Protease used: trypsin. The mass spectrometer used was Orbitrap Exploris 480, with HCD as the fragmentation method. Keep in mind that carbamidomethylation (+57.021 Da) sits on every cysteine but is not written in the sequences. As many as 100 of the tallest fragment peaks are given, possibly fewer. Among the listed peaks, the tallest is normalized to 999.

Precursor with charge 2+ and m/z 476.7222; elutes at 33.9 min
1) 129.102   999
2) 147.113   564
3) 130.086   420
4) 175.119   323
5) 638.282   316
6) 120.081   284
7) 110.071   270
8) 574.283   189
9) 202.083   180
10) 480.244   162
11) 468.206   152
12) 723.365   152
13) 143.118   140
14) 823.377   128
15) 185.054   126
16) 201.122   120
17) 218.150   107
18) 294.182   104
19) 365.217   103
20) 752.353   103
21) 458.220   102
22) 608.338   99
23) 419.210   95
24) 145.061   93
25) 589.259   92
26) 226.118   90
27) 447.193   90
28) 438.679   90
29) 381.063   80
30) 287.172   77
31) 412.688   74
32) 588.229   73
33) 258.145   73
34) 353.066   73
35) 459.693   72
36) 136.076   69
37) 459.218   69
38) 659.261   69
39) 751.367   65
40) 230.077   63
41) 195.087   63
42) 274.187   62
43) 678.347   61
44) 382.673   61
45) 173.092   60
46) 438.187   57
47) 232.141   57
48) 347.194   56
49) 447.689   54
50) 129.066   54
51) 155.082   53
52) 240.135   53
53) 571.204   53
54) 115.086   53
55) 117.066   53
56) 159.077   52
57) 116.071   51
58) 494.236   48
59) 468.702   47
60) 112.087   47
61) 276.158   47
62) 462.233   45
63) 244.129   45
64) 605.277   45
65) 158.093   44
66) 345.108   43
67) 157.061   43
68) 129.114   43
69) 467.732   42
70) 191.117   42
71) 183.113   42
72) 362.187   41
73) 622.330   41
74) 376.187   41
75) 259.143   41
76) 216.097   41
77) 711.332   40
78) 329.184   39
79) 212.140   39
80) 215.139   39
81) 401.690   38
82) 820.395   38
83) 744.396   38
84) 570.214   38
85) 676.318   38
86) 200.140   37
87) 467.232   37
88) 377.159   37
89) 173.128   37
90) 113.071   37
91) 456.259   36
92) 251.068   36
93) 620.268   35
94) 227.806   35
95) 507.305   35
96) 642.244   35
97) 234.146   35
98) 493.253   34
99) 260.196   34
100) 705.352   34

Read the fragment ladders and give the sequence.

Charge 2+ and m/z 476.7222 put the neutral mass of the precursor at 951.430 Da.

y-ion series, C-terminus onward, starting at 19.018 (water plus a proton):
y1 147.113: +128.095 = K
y2 294.182: +147.069 = F
y3 365.217: +71.035 = A
y4 480.244: +115.027 = D
y5 608.338: +128.094 = K
y6 723.365: +115.027 = D
Step from the last y ion to MH+: 229.07 = a gap that could be D + N

b series | from N-terminus | start H+ (1.007):
b2 230.077: +229.070 = a gap that could be D + N
b3 345.108: +115.031 = D
b5 588.229: +243.121 = a gap that could be D + K, or R + S
b6 659.261: +71.032 = A
From: last b ion; to: whole peptide (MH+ - H2O); difference: 275.17 = a gap that could be F + K

The steps fix <gap 229.070>DKDAFK, where a mass stands for residues that they leave open.

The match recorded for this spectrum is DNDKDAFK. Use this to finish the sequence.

229.070: DN, 229.070 by calculation
The whole peptide comes to 951.430 Da, against 951.430 measured.

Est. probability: 0.99
Marked peaks:
* 120.081 = immonium F
* 129.102 = y_1-H2O
* 130.086 = y_1-NH3
* 147.113 = y_1
* 202.083 = a_2
* 230.077 = b_2
* 294.182 = y_2
* 345.108 = b_3
* 362.187 = y_6 2+
* 365.217 = y_3
* 419.210 = y_7 2+
* 462.233 = y_4-H2O
* 468.206 = precursor-NH3 2+
* 480.244 = y_4
* 570.214 = b_5-H2O
* 571.204 = b_5-NH3
* 588.229 = b_5
* 608.338 = y_5
* 642.244 = b_6-NH3
* 659.261 = b_6
* 705.352 = y_6-H2O
* 723.365 = y_6